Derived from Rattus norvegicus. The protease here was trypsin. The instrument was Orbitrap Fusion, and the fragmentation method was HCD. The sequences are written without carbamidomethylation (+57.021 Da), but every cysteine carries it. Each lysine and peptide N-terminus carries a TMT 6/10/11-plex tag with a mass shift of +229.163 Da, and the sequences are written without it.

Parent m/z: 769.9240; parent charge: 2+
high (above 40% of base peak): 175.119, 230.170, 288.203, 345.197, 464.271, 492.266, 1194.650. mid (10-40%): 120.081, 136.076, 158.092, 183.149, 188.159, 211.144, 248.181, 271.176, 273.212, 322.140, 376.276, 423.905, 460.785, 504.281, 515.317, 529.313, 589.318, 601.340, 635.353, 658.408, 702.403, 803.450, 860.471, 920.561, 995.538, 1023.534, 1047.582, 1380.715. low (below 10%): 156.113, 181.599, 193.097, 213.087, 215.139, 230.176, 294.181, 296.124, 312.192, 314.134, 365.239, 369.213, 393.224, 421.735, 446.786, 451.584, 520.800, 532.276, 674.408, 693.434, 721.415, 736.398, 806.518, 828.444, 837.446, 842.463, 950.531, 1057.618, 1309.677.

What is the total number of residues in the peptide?
Number of residues: 11.

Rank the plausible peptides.
- DFPLTGYVELR (confidence 99%)

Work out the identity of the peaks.
175.119	y1
288.203	y2
736.398	y6
837.446	y7
950.531	y8
1047.582	y9
1194.650	y10
345.197	b1
492.266	b2
589.318	b3
702.403	b4
803.450	b5
860.471	b6
1023.534	b7
158.092	y1-17
271.176	y2-17
842.463	b6-18
464.271	a2
674.408	a4
995.538	a7
183.149	int PL-28
211.144	int PL
215.139	int LT
294.181	int PLT-18
312.192	int PLT
322.140	int TGY
369.213	int PLTG
532.276	int PLTGY
120.081	immonium F
136.076	immonium Y
230.170	tag ion

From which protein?
NADH dehydrogenase [ubiquinone] iron-sulfur protein 3, mitochondrial (Ndufs3, D3ZG43), residues 282 to 292.